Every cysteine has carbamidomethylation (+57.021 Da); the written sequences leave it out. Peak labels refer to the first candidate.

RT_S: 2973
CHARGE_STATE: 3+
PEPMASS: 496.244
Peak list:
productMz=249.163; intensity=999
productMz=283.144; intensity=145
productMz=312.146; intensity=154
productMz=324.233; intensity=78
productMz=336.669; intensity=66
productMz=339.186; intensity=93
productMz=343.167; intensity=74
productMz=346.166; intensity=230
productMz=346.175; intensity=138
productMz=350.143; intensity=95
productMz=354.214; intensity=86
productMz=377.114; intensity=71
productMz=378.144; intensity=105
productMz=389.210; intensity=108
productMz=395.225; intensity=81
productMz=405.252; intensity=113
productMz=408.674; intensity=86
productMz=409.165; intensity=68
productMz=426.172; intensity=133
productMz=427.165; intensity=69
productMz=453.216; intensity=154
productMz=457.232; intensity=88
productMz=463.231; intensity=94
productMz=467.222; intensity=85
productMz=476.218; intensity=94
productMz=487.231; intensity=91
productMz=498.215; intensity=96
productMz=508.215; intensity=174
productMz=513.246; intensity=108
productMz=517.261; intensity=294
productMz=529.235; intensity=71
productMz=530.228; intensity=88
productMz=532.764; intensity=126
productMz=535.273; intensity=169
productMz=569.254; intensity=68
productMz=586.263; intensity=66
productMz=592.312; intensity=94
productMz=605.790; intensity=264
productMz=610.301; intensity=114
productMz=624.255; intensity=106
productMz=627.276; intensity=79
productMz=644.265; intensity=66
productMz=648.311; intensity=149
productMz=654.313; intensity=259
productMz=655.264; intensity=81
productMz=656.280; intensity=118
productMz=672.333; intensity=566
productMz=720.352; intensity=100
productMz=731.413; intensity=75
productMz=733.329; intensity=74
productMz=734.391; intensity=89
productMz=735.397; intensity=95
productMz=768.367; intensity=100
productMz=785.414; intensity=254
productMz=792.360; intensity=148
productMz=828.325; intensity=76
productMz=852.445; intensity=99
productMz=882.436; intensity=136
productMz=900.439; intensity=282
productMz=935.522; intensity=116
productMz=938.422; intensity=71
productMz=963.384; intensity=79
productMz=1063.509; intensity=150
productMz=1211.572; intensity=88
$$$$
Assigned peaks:
m/z 535.273: y(5)
m/z 672.333: y(6) +H
m/z 336.669: y(6)(2+)
m/z 785.414: y(7) +L
m/z 900.439: y(8) +D
m/z 1063.509: y(9) +Y
m/z 605.790: y(10)(2+) +F
m/z 517.261: y(5)-H2O
m/z 654.313: y(6)-H2O
m/z 882.436: y(8)-H2O
m/z 249.163: a(2)
Peptide: LYFYDLHSDSVK (prob. 0.99)
Modifications: none; Molecular formula: C70H99N15O21; Bonds covered: 6 of 11; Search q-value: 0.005; Precursor neutral mass: 1485.710 Da

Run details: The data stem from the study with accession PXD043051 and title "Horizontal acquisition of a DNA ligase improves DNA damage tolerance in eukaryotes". Sample organism: Adineta vaga. Sample conditions: material: whole animal soluble protein extract. The digest was prepared with trypsin. What were the spectra measured on? timsTOF Pro.